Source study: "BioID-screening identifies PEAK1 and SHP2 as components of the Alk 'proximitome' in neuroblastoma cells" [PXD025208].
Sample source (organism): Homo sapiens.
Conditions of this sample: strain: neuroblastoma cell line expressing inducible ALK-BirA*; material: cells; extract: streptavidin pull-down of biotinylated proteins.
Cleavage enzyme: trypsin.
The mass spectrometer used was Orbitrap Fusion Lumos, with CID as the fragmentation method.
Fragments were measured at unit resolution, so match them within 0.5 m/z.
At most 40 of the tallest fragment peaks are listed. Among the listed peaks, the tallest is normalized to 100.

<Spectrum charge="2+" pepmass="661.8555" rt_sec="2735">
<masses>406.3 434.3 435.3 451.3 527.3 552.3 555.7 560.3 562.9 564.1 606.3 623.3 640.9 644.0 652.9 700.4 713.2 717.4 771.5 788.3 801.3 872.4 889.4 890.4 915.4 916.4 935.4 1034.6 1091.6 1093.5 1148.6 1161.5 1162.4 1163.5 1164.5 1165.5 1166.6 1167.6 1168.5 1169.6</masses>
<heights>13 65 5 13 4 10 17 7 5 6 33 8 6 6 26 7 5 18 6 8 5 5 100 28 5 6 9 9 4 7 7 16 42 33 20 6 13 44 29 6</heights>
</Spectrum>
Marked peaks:
- y6, 606.3
- y9 +PGE, 889.4
- b1 +[TMTpro]-E, 434.3
- b4 +PGE, 717.4
- b5 +A, 788.3
- b6 +F, 935.4
- b7 +V, 1034.6
- b8 +G, 1091.6
- b9 +G, 1148.6
- y9-NH3, 872.4
- a1, 406.3
- a3, 560.3
- parent-H2O++, 652.9
- b1 isotope, 435.3
- y9 isotope, 890.4
Proposed peptides:
#1 [TMTpro]-EPGEAFVGGR (confidence 0.99)
Modifications: a TMTpro tag on the N-terminus; Molecular formula: C52[13C]7H92N14[15N]2O18; Monoisotopic mass: 1321.6951 Da; Error: +1.0 ppm; Matched intensity: 51%; Neutral mass: 1321.696 Da; Residues the ladder does not order: P2-E4